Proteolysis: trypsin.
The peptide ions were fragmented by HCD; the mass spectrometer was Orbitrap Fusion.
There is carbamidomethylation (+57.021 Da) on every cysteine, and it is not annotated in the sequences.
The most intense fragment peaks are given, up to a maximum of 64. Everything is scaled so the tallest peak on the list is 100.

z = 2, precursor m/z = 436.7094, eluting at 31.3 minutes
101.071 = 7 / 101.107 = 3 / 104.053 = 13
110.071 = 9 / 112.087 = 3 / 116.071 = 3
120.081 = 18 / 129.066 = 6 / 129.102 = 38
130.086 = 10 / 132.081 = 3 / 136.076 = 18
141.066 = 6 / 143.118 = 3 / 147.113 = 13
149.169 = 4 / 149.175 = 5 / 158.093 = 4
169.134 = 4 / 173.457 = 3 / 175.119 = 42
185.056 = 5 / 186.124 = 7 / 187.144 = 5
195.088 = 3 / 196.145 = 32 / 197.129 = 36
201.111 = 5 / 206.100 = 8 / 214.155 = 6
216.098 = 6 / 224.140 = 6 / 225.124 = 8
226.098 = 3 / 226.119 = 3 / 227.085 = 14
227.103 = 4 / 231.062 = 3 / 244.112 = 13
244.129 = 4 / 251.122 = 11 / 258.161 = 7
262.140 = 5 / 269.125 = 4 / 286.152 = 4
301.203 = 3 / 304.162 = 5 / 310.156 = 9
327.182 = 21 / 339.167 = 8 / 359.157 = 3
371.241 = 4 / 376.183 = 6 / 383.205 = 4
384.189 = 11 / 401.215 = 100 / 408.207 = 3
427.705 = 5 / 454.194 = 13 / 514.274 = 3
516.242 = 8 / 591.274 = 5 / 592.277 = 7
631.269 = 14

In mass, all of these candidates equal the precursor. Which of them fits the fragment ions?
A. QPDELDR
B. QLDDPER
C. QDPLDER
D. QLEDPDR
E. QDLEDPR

B, that is, QLDDPER. Match counts for b and y ions: 2 for A, 5 for B, 2 for C, 2 for D and 2 for E.

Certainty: almost certain, 99%
Labelled peaks: y1 at 175.119, y2 at 304.162, y3 at 401.215, y4 at 516.242, y5 at 631.269, y1-NH3 at 158.093, y2-H2O at 286.152, y3-H2O at 383.205, y3-NH3 at 384.189, b2-H2O at 224.140, b2-NH3 at 225.124, b3-H2O at 339.167, b4-H2O at 454.194, a1 at 101.071, a2 at 214.155, prec-H2O^2+ at 427.705, imm(R-NH3) at 112.087